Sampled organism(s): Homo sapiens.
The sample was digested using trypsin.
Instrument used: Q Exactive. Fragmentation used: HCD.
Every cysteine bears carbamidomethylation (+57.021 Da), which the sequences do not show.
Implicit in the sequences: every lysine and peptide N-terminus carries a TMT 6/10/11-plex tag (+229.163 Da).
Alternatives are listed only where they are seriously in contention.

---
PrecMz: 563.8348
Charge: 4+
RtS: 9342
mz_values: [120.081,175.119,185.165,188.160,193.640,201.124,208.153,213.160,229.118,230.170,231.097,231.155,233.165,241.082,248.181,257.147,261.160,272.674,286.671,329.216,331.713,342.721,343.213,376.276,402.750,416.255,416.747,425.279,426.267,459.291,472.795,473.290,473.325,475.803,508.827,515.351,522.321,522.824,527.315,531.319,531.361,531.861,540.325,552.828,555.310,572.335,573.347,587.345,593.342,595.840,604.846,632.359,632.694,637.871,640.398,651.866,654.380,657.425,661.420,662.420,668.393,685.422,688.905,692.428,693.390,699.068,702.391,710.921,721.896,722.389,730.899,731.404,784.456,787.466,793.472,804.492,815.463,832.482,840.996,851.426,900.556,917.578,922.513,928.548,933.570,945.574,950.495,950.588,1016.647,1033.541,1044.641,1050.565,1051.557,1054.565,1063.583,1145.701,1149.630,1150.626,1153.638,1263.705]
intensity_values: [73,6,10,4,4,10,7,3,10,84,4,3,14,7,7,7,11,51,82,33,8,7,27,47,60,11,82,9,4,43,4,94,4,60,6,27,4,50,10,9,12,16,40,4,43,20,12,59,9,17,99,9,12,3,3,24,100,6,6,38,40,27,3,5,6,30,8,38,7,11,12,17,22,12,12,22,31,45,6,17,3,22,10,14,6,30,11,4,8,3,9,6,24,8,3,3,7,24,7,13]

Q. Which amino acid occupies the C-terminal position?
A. K, lysine.

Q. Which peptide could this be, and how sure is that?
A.
1. RGELFLVEETGLFRK [99%]

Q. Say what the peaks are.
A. {"F immonium": 120.081, "internal LV-CO": 185.165, "b1 2+": 193.640, "internal VE-CO": 201.124, "internal LV": 213.160, "internal VE": 229.118, "tag ion": 230.170, "internal ET": 231.097, "internal LF-CO": 233.165, "internal LF": 261.160, "b3 2+": 286.671, "y3-NH3 2+": 331.713, "b4 2+": 343.213, "y1": 376.276, "b5 2+": 416.747, "y5 2+": 425.279, "b2-NH3": 426.267, "b6 2+": 473.290, "y6 2+": 475.803, "y2-NH3": 515.351, "b7 2+": 522.824, "y7-H2O 2+": 531.319, "y7 2+": 540.325, "b3-NH3": 555.310, "b3": 572.335, "b8 2+": 587.345, "y8-H2O 2+": 595.840, "y8 2+": 604.846, "b9 2+": 651.866, "y9 2+": 654.380, "a4": 657.425, "y3-NH3": 662.420, "b4-NH3": 668.393, "b4": 685.422, "b10-H2O 2+": 693.390, "b10 2+": 702.391, "y10 2+": 710.921, "b11-H2O 2+": 721.896, "b11-NH3 2+": 722.389, "b11 2+": 730.899, "b11 2+ iso1": 731.404, "y11 2+": 784.456, "a5": 804.492, "b5-NH3": 815.463, "b5": 832.482, "y12 2+": 840.996, "a6": 917.578, "b6-NH3": 928.548, "y6-NH3": 933.570, "b6": 945.574, "a7": 1016.647, "b7": 1044.641}